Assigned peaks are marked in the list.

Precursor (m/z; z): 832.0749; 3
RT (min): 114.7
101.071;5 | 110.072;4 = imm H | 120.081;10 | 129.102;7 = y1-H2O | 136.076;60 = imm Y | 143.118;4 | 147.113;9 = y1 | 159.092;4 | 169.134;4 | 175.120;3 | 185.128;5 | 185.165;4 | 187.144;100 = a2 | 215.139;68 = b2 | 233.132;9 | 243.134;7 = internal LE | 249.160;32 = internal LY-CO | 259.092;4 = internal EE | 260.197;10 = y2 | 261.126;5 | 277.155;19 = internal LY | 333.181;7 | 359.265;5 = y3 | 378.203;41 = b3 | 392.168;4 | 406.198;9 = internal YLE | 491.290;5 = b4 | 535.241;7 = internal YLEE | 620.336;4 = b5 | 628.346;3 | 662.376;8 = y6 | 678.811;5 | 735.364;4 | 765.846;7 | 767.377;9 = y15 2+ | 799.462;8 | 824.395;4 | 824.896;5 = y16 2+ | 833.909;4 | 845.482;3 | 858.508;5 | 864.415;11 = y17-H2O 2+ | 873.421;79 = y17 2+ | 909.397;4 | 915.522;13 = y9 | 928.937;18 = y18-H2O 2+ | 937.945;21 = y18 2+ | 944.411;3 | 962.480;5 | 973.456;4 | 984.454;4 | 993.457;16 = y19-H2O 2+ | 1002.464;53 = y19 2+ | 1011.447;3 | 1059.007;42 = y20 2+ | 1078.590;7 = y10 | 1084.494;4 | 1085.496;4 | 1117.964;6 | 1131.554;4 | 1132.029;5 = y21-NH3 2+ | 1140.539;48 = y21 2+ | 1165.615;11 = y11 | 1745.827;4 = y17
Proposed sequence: TLYLEEPDSSGHSYGPVSSEVIK
Confidence in the match: firm, 99%
Other candidates: none
Chemical formula: C110H168N26O40
Calculated mass: 2493.1911 Da
Explained intensity: 83%
Cleavages seen: 14 of 22
Protein match: Ectonucleotide pyrophosphatase/phosphodiesterase family member 1 (ENPP1, P22413)
Organism: Homo sapiens

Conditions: Biological source: Homo sapiens. The sample: material: prostate tissue, FFPE radical prostatectomy; extract: whole cell protein extract, FASP digest; method: super-SILAC spike-in, SAX fractionation, Q Exactive. Dissociation method: HCD.